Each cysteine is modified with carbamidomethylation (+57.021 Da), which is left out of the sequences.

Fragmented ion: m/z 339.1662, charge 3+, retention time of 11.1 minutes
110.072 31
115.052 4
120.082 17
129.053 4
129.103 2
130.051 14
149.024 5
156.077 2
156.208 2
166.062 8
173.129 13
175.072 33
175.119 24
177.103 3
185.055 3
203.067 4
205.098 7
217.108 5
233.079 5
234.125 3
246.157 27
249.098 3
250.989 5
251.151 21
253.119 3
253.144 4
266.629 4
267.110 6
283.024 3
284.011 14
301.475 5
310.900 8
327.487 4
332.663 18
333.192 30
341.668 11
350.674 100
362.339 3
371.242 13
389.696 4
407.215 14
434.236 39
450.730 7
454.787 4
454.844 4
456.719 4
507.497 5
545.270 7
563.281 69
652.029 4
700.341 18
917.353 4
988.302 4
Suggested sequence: DSIHETSAR 99%
Modified residues: none
Chemical formula: C40H66N14O17
Error: +3.7 ppm
Cleavages seen: 8 of 8
Organism: Homo sapiens
Matched peaks: 350.674 y6++ | 563.281 y5 | 434.236 y4 | 175.072 a2 | 110.072 imm. H | 333.192 y3 | 246.157 y2 | 175.119 y1 | 251.151 internal-IH | 700.341 y6 | 407.215 y7++ | 341.668 y6-H2O++ | 450.730 y8++ | 545.270 y5-H2O | 267.110 internal-HE | 203.067 b2 | 249.098 internal-HE-H2O | 185.055 b2-H2O

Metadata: The analysed material came from Homo sapiens. Fragmentation method: HCD.